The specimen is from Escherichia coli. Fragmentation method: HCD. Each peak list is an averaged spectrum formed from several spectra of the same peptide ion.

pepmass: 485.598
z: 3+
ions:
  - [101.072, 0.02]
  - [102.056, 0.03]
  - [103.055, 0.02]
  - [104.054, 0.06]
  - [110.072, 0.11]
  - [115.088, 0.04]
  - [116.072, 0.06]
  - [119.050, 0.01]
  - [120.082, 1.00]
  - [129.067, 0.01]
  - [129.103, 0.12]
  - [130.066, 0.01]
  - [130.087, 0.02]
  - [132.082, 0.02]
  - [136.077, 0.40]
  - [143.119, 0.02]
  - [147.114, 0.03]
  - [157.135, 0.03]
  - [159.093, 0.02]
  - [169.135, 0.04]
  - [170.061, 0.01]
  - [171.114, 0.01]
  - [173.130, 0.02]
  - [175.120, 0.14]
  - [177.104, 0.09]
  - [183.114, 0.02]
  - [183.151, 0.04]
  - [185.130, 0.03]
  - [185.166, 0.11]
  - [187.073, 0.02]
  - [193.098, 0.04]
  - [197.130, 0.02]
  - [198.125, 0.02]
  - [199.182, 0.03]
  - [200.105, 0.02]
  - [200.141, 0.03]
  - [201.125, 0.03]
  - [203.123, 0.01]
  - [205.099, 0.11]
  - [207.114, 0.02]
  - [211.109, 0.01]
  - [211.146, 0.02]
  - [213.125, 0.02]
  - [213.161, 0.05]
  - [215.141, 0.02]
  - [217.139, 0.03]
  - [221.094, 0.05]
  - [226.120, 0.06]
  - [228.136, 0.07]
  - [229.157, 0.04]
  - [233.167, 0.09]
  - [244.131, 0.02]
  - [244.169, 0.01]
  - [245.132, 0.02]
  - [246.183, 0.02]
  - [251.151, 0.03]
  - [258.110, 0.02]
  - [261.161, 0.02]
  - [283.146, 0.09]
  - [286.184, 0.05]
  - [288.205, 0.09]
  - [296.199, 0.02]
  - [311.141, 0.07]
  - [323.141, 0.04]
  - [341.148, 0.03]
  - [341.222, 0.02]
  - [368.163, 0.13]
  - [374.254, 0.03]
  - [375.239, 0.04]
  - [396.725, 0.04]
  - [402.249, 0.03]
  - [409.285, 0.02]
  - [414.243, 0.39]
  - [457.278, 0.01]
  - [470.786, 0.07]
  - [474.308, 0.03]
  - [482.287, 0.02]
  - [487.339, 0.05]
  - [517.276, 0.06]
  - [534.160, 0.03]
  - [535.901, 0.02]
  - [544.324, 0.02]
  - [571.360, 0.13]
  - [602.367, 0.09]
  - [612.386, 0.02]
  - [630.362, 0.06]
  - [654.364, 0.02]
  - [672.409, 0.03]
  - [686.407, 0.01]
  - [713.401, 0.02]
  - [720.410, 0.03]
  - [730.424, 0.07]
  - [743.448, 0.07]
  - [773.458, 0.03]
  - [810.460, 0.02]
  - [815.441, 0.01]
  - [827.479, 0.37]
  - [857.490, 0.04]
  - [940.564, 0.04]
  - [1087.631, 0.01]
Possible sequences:
1. FGYFLPQDLAKR - near certain
PTMs: none
Formula: C70H103N17O17
Backbone bonds with an ion: 10 of 11
Protein match: Disulfide-bond oxidoreductase YghU (yghU, Q46845)
Position in protein: 129-140
Matched peaks: 101.072: imm. Q, 120.082: imm. F, 136.077: imm. Y, 157.135: internal LA-28, 175.120: y1, 177.104: a2, 183.151: internal LP-28, 185.130: internal LA, 193.098: internal GY-28, 198.125: internal PQ-28, 200.141: internal AK, 205.099: b2, 211.146: internal LP, 221.094: internal GY, 226.120: internal PQ, 233.167: internal FL-28, 261.161: internal FL, 283.146: internal YF-28, 311.141: internal YF, 341.148: internal PQD, 368.163: b3, 374.254: y3, 414.243: y7^2, 470.786: y8^2, 487.339: y4, 544.324: y9^2, 602.367: y5, 654.364: y11^2, 713.401: y6-17, 730.424: y6, 810.460: y7-17, 827.479: y7, 940.564: y8, 1087.631: y9